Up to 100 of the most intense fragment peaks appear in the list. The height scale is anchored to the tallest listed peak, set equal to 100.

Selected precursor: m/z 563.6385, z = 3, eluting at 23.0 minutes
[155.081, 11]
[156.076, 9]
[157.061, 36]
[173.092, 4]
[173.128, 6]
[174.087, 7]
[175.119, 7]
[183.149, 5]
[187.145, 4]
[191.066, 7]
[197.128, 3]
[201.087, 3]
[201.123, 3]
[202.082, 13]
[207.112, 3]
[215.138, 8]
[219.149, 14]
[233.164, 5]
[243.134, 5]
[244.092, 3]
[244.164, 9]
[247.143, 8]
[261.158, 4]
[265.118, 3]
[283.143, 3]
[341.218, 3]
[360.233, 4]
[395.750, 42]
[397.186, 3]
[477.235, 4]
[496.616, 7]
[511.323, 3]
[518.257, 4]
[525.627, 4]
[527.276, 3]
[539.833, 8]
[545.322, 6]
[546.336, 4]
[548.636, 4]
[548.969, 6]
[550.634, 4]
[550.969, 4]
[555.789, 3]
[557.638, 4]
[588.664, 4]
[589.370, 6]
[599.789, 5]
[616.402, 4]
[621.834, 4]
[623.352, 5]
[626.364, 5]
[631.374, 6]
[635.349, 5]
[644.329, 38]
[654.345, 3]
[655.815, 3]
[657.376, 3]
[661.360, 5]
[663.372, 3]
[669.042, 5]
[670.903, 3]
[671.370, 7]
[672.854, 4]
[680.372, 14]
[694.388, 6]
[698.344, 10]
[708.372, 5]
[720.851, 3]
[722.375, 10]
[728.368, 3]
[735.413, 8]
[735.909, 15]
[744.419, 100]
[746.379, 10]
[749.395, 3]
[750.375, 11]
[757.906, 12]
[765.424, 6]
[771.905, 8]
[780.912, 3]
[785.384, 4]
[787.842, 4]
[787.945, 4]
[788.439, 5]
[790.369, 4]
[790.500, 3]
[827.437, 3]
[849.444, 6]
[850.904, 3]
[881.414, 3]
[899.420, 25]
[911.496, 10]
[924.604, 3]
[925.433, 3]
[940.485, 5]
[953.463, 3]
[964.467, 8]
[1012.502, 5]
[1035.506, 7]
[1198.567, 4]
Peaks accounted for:
261.158	y5^2+
790.500	y7 +IR
395.750	y7^2+
631.374	y11^2+
744.419	y13^2+ +PE
496.616	y13^3+
787.945	y14^2+ +S
525.627	y14^3+
202.082	b2 +[+57.0215]-GS
899.420	b8
1012.502	b9 +I
722.375	b13^2+
771.905	b14^2+ +V
735.413	y13-H2O^2+
735.909	y13-NH3^2+
881.414	b8-H2O
174.087	a2
557.638	p-H2O^3+
698.344	internal PESLRD
Likeliest peptide: [+57.0215]-GSPESLRDIRGFAVK
Reliability: strong
Elemental formula: C73H121N23O23 | Calculated monoisotopic mass: 1687.9006 Da | Error: -4.1 ppm | Cleavages seen: 8 of 14 | Order not fixed by the main ion series: P3-E4, S5-D8, G11-A13

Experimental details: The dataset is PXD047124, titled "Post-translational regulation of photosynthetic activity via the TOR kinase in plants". The sample under study is from Nicotiana benthamiana. Conditions of this sample: material: leaf; treatment: vehicle (DMSO). Digestion protease: trypsin. MS/MS on Q Exactive, fragmentation by HCD.